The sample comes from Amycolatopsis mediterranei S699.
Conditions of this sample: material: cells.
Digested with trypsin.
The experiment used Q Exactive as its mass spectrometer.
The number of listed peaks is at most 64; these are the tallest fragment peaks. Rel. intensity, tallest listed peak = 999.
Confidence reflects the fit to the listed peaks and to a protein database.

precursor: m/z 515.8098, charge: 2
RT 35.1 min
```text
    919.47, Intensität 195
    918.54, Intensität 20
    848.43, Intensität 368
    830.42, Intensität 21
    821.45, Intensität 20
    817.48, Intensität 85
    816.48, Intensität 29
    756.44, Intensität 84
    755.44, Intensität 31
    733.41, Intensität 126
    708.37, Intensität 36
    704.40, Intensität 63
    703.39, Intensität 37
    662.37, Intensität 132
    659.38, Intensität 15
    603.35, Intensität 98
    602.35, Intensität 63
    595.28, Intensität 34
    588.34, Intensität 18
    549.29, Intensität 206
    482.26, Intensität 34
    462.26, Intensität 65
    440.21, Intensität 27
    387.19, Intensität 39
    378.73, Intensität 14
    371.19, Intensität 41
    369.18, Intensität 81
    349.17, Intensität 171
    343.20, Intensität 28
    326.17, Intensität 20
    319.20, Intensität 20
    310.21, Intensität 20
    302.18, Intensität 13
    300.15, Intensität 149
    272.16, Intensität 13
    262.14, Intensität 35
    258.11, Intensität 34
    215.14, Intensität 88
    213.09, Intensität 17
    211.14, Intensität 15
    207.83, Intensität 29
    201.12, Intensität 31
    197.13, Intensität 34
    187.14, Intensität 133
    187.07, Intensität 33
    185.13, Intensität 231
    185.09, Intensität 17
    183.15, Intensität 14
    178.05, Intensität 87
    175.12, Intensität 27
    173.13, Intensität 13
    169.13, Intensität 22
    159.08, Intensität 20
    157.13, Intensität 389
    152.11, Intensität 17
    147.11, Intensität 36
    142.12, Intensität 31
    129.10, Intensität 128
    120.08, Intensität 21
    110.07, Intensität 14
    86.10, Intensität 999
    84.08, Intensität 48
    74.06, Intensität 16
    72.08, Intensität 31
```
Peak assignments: 147.11: y1 | 319.20: y3 | 602.35: y6 | 703.39: y7 | 816.48: y8 | 215.14: b2 | 129.10: y1-H2O | 201.12: y2-NH3 | 343.20: y7-H2O^2 | 197.13: b2-H2O | 310.21: b3-H2O | 187.14: a2 | 272.16: int. VTA | 72.08: imm V | 74.06: imm T | 84.08: imm K-NH3 | 86.10: imm L/I
Candidate: LTLTPSVTAK
Confidence in the match: 99%
Elemental formula: C46H83N11O15 | Error: -1.9 ppm | Matched intensity: 35% | Backbone bonds with an ion: 5 of 9 | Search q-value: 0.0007 | Protein's organism: Amycolatopsis mediterranei
Probably co-isolated: LADALSISDK [z=2] - 185.13: b2 | 262.14: y2 | 300.15: b3 | 349.17: y3 | 371.19: b4 | 462.26: y4 | 549.29: y5 | 662.37: y6 | 733.41: y7 | 848.43: y8 | 919.47: y9